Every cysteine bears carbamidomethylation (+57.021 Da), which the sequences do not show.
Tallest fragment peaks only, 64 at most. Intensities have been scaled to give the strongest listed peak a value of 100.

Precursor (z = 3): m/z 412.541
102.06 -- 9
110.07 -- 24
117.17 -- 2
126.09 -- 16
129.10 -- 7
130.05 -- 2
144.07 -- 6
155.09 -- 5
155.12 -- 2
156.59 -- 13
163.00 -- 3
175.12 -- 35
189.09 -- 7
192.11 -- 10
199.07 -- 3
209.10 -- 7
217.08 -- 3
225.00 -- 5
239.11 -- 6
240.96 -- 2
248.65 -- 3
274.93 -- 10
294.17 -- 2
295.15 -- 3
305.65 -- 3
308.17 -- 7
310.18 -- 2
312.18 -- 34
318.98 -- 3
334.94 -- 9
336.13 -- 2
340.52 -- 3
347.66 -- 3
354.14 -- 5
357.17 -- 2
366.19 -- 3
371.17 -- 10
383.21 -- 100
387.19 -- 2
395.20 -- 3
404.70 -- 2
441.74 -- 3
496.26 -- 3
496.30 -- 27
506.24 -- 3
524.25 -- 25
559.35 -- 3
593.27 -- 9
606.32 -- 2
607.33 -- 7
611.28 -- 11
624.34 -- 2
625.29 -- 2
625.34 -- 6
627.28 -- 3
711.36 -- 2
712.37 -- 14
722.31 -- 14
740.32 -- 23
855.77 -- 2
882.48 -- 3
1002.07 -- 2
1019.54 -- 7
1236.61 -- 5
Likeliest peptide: DTHK[+42.0106]SEIAHR
Certainty: 0.99
Other candidates: none
PTMs: acetylation on K4
Molecular formula: C51H82N18O18
Calculated mass: 1234.6054 Da
Bonds covered: 8 of 9
Protein: Albumin (ALB, P02769)
Residues: 25-34
Protein's organism: Bos taurus
Observed mass: 1234.601 Da
Order not shown by the fragments: D1-T2
Identified fragments: y3 (383.21), y1 (175.12), y2 (312.18), y4 (496.30), b4 (524.25), immonium H (110.07), b6 (740.32), immonium K(ac)-NH3 (126.09), b6-H2O (722.31), y6 (712.37), y2^2 (156.59), b5 (611.28), y3^2 (192.11), b5-H2O (593.27), immonium E (102.06), HK[+42.0106] internal (308.17), AH internal (209.10), y8 (1019.54), y5-H2O (607.33), a2 (189.09), y5 (625.34), TH internal (239.11), b3 (354.14), y7^2 (441.74), y8^3 (340.52), b2 (217.08), y4^2 (248.65), b2-H2O (199.07), b4-H2O (506.24), y7 (882.48), y3-NH3 (366.19), y2-NH3 (295.15), K[+42.0106]SE internal (387.19), b3-H2O (336.13), y2-H2O (294.17)

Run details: Species sampled: Mus musculus. The sample: genotype: PABPN1 knockdown (shRNA); extract: acetyl-lysine peptide enrichment. Enzyme used for proteolysis: trypsin. Spectra from Q Exactive.